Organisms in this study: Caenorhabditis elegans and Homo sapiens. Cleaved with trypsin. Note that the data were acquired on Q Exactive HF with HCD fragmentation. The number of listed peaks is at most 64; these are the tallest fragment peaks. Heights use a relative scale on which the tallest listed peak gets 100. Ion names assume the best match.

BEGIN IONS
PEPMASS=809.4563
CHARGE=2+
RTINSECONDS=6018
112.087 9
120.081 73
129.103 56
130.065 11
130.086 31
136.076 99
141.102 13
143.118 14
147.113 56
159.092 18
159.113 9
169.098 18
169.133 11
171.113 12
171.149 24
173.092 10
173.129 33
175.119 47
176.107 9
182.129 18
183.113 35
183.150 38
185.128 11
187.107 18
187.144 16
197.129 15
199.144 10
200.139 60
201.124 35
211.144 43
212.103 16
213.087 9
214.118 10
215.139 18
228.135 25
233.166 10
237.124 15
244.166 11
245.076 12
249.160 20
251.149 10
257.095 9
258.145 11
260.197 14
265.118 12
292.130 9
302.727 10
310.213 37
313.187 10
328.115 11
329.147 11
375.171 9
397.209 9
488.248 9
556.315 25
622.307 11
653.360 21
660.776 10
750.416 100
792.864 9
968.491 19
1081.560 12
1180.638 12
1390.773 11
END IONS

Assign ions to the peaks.
129.103 y(1)-H2O
130.086 y(1)-NH3
147.113 y(1)
200.139 a(2)
228.135 b(2)
258.145 y(2)-NH3
310.213 internal-VPI
556.315 y(5)
653.360 y(6)
750.416 y(7)
968.491 y(9)
1081.560 y(10)
1180.638 y(11)
1390.773 y(13)

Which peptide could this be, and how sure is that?
QVPIVIAM(ox)PPPPSQK
Probability: 95%
Could also be: VQPIVIAM(ox)PPPPSQK (confidence 5%)

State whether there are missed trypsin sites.
Missed sites: 0.

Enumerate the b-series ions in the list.
b2.

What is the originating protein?
J domain-containing protein (dnj-14, E5QCE7, Caenorhabditis elegans), residues 200 to 214.

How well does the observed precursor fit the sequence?
Error +1.3 ppm vs. calculated m/z 809.4553.